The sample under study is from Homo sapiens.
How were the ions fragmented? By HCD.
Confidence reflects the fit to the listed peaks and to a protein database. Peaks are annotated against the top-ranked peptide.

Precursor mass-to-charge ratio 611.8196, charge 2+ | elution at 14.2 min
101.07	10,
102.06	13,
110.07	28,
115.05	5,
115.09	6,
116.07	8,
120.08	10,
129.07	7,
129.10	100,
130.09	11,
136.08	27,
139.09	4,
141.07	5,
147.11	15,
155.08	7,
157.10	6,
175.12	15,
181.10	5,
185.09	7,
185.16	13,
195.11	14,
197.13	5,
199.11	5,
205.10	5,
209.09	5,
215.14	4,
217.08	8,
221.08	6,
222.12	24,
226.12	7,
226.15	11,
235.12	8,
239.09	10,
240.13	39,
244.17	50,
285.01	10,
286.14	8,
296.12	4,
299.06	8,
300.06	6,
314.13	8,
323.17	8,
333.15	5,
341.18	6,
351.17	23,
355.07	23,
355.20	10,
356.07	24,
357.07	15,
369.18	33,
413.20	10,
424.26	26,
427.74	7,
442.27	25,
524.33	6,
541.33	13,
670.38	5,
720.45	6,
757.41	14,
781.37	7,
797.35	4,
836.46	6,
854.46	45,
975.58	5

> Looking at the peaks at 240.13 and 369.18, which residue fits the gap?
The gap comes to 129.05. The residue that fits is glutamate (E), residue mass 129.04.

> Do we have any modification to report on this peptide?
Reportable modification: yes; cyclisation to pyroglutamate on the N-terminus.

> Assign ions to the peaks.
101.07 Imm-Q; 102.06 Imm-E; 129.10 y1-H2O; 130.09 y1-NH3; 147.11 y1; 222.12 b2-H2O; 226.15 y2-H2O; 240.13 b2; 244.17 y2; 296.12 internal EPS-H2O; 314.13 internal EPS; 341.18 a3; 351.17 b3-H2O; 355.20 internal KEP; 369.18 b3; 413.20 internal PSEV; 424.26 y4-H2O; 427.74 y8^2; 442.27 y4; 541.33 y5; 670.38 y6; 757.41 y7; 781.37 b7; 836.46 y8-H2O; 854.46 y8

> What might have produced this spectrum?
(pyro)-QKEPSEVPTPK
Estimated probability: 99%

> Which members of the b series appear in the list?
b2, b3 and b7.